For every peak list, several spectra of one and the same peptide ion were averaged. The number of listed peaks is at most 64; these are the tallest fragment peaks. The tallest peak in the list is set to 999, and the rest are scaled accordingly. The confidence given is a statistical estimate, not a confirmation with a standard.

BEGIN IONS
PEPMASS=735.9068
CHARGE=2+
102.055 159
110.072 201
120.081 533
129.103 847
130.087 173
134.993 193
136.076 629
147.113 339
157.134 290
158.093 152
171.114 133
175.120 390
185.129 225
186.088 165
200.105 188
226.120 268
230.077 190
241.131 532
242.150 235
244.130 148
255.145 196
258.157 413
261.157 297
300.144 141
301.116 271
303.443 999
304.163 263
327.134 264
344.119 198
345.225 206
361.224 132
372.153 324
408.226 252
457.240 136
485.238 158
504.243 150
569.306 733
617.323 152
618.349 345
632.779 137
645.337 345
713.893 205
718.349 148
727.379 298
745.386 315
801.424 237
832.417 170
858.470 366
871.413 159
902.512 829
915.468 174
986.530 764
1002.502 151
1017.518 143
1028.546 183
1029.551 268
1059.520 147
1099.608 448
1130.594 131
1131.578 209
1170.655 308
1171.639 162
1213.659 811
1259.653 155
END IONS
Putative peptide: TRPVDGELLFAPR
Posterior probability: 0.90
Not ruled out: none found
Mods: none | Molecular formula: C66H107N19O19 | Theoretical neutral mass: 1469.7991 Da | Bond coverage: 3 of 12 | Order not fixed by the main ion series: T1-R2, P3-D5, G6-P12
Assignments:
175.120 y1
902.512 y8
1213.659 y11
258.157 b2
569.306 b5
158.093 y1-NH3
255.145 y2-NH3
241.131 b2-NH3
102.055 imm E
120.081 imm F

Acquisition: Biological source: Escherichia coli. Precursor fragmentation: HCD.